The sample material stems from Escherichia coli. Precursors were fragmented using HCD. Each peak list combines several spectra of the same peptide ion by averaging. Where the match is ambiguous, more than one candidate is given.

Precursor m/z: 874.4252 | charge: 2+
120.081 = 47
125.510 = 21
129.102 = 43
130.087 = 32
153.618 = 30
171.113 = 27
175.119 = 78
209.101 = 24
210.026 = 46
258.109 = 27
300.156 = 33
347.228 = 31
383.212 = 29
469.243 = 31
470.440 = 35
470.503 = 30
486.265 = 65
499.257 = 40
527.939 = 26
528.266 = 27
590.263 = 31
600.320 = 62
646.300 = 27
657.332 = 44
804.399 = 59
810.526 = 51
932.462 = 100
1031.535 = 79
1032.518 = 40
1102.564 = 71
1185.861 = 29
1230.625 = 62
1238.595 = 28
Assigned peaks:
  175.119 y1 +R
  486.265 y4 +PAE[Methyl]
  600.320 y5 +N
  657.332 y6 +G
  804.399 y7 +F
  932.462 y8 +Q
  1031.535 y9 +V
  1102.564 y10 +A
  1230.625 y11 +Q
  171.113 b2 +LG
  300.156 b3 +E
  469.243 y4-NH3
  258.109 int. GEA
  120.081 immonium F
Peptide: LGEAM[Oxidation]QAVQFGNPAE[Methyl]R (prob. 99%)
Formula: C74H118N22O25S; Protein's organism: Escherichia coli; Order taken from the database: L1-G2, A4-M5, P13-E15